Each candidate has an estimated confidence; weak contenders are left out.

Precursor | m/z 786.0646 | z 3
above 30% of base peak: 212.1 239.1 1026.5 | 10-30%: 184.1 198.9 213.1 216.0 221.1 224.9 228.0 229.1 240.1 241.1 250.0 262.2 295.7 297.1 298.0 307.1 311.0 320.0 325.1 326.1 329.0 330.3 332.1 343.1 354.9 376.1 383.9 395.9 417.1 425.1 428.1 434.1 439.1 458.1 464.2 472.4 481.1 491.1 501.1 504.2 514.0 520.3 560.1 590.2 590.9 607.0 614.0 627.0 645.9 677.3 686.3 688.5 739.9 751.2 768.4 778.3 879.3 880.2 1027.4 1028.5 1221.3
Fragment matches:
mz,ion
212.1,b2-NH3
1026.5,y10
879.3,y9
343.1,b3
686.3,b6-H2O
325.1,b3-H2O
434.1,y4
491.1,y5
250.0,y2
229.1,b2
1027.4,y10 isotope
417.1,y4-NH3
590.2,y6
677.3,y7
778.3,y8
880.2,y9 isotope
295.7,y6 2+
439.1,b4-NH3
Candidate: NNNLTFNTSPNIFTTSVGALCK - 0.99
Modified residues: none | Calculated monoisotopic mass: 2355.1529 Da | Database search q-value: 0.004 | Source protein: Putative baseplate component (ORF73, F1D195) | Residues: 203-224 | Residues whose order the peaks leave open: L4-I12, A19-L20, C21-K22

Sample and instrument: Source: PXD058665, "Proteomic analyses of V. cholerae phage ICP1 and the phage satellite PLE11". Organisms in this study: Vibrio cholerae O1 biovar El Tor str. N16961 and Vibrio phage ICP1_2006_E. Conditions of this sample: strain: ICP1_2006_Dha_E deltaCRISPR deltacas2-3; material: purified ICP1 virions; genotype: PLE-negative host; treatment: infection with ICP1_2006_Dha_E deltaCRISPR deltacas2-3 at MOI 2.5. enzyme=trypsin. Spectra were acquired by HCD fragmentation; the instrument was Orbitrap Fusion Lumos. MS2 resolution: low (0.5 m/z tolerance).